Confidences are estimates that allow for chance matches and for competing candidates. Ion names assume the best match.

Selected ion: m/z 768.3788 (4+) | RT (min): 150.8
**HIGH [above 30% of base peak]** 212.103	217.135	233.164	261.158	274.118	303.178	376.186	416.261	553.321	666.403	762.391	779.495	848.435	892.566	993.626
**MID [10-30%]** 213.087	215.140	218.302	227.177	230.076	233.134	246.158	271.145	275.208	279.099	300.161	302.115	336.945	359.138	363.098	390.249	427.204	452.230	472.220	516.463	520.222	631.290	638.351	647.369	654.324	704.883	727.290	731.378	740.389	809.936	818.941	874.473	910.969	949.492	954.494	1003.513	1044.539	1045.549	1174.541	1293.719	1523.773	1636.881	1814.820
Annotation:
internal PN: 212.103
internal TL: 215.140
internal IL: 227.177
internal DGG: 230.076
a2: 233.164
y2: 246.158
b2: 261.158
internal DW-CO: 274.118
internal DW: 302.115
y3: 303.178
internal PNM[Oxidation]: 359.138
b3: 376.186
y7(2+): 390.249
y4: 416.261
internal PNM[Oxidation]I: 472.220
internal FDWA: 520.222
y5: 553.321
y13-H2O(2+): 638.351
y13(2+): 647.369
y6: 666.403
y14(2+): 704.883
y15(2+): 762.391
y7: 779.495
y16-H2O(2+): 809.936
y16(2+): 818.941
y8: 892.566
y9: 993.626
y20-H2O(2+): 1045.549
y13: 1293.719
y15: 1523.773
y16: 1636.881
Likeliest peptide: IFDWADGGTPNM[Oxidation]ILDDGGDATLLLHLGAR [secure, 99%]
Formula: C135H208N36O44S
Calculated monoisotopic mass: 3069.4866 Da
Bond coverage: 14 of 28
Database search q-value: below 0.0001
Source protein: Adenosylhomocysteinase (ahcY, Q1LS20)
Protein's organism: Cupriavidus metallidurans

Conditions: The sample under study is from Cupriavidus metallidurans CH34. Sample conditions: medium: Tris-buffered mineral salt medium with sodium gluconate. The proteins were cleaved with trypsin. Instrument: Orbitrap Exploris 480; fragmentation: HCD.